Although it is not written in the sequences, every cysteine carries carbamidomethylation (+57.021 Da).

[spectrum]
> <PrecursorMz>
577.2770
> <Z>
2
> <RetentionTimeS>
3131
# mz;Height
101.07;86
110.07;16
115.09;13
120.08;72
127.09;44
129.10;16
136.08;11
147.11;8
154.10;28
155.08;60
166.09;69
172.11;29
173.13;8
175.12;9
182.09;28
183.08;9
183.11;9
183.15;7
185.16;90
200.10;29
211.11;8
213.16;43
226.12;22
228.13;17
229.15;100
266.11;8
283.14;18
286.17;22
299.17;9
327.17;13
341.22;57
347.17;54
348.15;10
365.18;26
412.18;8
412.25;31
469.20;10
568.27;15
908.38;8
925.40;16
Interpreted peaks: Q immonium = 101.07, a2 = 127.09, b2 = 155.08, y2 = 229.15, b3-NH3 = 266.11, b3 = 283.14, y3 = 286.17, PQGE internal = 412.18, b5 = 469.20, b6 = 568.27, b10 = 925.40
Proposed peptide: GPQGEVGDQGPL
Conf.: almost certain
Not ruled out: n/a
PTMs: none
Precursor mass error: -1.4 ppm
Share of listed intensity explained: 34%
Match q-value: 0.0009
Taxon: Brugia malayi

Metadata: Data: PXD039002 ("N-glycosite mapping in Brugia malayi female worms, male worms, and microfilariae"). Species of origin: Brugia malayi. The sample: material: microfilariae; time: microfilariae; treatment: PNGase F deglycosylation in 18O water; extract: total tryptic peptides (no enrichment). The digestion used trypsin. Instrument = Q Exactive; fragmentation = HCD.